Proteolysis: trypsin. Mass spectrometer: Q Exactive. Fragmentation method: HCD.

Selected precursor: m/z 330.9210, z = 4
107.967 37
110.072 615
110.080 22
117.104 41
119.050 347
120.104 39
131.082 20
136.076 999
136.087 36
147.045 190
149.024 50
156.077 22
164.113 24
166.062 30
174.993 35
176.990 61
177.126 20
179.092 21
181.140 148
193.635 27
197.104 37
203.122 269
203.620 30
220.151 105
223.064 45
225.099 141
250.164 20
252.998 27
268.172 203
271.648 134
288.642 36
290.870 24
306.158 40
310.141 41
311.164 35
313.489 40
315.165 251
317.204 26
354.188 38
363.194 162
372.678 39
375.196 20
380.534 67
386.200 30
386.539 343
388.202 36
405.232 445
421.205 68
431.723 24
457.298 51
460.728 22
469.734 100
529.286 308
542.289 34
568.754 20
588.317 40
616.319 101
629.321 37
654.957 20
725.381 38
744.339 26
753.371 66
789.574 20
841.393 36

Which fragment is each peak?
* 181.14 = y1 +R(+6)
* 268.17 = y2 +S
* 405.23 = y3 +H
* 203.12 = y3^2
* 542.29 = y4 +H
* 271.65 = y4^2
* 629.32 = y5 +S
* 315.17 = y5^2
* 744.34 = y6 +D
* 372.68 = y6^2
* 841.39 = y7 +P
* 421.21 = y7^2
* 469.73 = y8^2 +P
* 313.49 = y8^3
* 386.54 = y10^3 +GR(+6)
* 164.11 = y1-NH3
* 250.16 = y2-H2O
* 388.20 = y3-NH3
* 306.16 = y5-H2O^2
* 460.73 = y8-H2O^2
* 197.10 = internal-SH-CO
* 220.15 = internal-GR(+6)
* 225.10 = internal-SH
* 310.14 = internal-PPD
* 317.20 = internal-GR(+6)P
* 110.07 = immonium H
* 136.08 = immonium Y

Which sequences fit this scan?
YGR(+6)PPDSHHSR(+6)
Conf.: near certain, 99%

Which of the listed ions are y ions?
y1, y2, y3, y4, y5, y6, y7, y8 and y10.

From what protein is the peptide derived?
Serine/arginine-rich splicing factor 2 (SRSF2, Q01130), residues 92 to 102.

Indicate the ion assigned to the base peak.
The peak at m/z 136.076 is immonium Y: the immonium ion of tyrosine.